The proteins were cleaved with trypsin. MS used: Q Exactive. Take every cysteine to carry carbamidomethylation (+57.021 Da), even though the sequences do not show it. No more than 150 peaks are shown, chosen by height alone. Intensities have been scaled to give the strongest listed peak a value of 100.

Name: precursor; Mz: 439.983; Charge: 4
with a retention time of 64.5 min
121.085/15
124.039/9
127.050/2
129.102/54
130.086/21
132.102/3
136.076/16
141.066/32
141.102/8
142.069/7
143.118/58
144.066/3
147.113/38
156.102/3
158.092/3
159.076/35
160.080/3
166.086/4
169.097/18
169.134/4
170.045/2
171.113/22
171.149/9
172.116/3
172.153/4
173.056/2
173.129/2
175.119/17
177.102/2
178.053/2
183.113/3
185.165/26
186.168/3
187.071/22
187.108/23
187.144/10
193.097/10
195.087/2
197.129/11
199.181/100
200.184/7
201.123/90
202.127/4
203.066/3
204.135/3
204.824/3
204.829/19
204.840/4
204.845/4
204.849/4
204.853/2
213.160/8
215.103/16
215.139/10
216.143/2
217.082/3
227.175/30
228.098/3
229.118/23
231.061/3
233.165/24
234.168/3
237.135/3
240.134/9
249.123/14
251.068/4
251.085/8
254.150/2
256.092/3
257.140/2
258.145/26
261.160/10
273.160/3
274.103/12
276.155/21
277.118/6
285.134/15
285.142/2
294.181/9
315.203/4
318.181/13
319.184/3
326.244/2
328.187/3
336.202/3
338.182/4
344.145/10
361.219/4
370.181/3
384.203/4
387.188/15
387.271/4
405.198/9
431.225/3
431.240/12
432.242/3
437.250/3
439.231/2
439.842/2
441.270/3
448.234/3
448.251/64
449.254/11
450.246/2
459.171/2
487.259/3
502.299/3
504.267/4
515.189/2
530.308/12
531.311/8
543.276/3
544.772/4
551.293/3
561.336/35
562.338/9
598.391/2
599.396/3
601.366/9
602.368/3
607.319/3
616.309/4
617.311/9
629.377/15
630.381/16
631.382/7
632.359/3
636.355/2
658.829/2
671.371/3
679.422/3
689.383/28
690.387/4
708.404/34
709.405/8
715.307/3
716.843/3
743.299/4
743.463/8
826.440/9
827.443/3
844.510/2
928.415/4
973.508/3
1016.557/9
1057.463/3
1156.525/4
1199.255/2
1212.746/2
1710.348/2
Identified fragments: y_1 at 147.11; y_2 at 276.16; y_3 at 405.20; y_4 at 504.27; y_5 at 632.36; y_6 at 689.38; y_7 at 826.44; y_8 at 973.51; y_8++ at 487.26; y_9++ at 544.77; y_11++ at 658.83; b_2 at 227.18; b_3 at 326.24; y_1-H2O at 129.10; y_1-NH3 at 130.09; y_2-H2O at 258.15; y_3-H2O at 387.19; y_6-H2O at 671.37; a_2 at 199.18; internal LVD at 328.19; internal DID at 344.15; internal LVDI at 441.27; internal DIDD at 459.17; internal DDFH at 515.19; a_2 iso1 at 200.18; y_6 iso1 at 690.39; y_7 iso1 at 827.44
Proposed peptide: LLVDIDDFHGKVEEK - 0.99
Mods: none
Formula: C79H125N19O26
Monoisotopic mass: 1755.9043 Da
Bond coverage: 12 of 14
Precursor neutral mass: 1755.903 Da
Order not fixed by the main ion series: I5-D6